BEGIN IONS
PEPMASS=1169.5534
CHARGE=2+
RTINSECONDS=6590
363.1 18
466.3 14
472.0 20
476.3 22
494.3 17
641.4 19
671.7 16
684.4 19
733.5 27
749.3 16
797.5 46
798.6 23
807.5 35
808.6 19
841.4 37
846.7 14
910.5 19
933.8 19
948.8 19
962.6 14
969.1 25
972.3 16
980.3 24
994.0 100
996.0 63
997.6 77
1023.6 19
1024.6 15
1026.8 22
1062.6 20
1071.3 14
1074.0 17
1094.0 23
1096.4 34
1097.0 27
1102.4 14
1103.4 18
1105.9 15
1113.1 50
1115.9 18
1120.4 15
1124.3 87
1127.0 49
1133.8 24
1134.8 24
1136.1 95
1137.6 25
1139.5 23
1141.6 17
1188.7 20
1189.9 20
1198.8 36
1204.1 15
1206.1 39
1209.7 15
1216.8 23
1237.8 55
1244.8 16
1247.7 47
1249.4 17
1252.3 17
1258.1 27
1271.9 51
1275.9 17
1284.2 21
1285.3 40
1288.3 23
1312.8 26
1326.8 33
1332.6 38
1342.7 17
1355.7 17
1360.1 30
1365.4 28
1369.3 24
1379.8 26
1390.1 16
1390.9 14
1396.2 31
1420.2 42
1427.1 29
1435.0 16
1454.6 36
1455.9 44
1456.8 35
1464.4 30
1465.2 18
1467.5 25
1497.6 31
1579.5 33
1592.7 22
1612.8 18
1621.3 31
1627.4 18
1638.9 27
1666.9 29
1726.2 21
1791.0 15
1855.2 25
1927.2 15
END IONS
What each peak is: y(7) (797.5), y(8) +L (910.5), y(9) +S (997.6), y(12) +EAE (1326.8), y(13) +E (1455.9), y(17) (1855.2), y(21)^2+ (1113.1), b(11) (1141.6), b(5)-H2O (466.3), a(7) (641.4), y(7) isotope (798.6), y(13) isotope (1456.8)
Call: LLGEAQGDVEEAESLGAEFM(ox)AR (prob. 0.90)
Theoretical neutral mass: 2337.0795 Da
Mass error: +5.5 ppm
Matched intensity: 15%
Bond coverage: 8 of 21
Species: Haloferax volcanii
Precursor neutral mass: 2337.092 Da
Order not fixed by the main ion series: L2-A5, Q6-V9, A12-E13, G16-R22

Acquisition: The biological source of the sample is Haloferax volcanii. Sample details: material: cytoplasmic extract, nickel affinity eluate; extract: His6-tag co-affinity isolation, tryptic digest. Cleavage enzyme: trypsin. Mass spectrometer: LTQ Orbitrap Velos. Fragmentation method: CID. Low-resolution MS/MS; allow 0.5 m/z on fragment masses.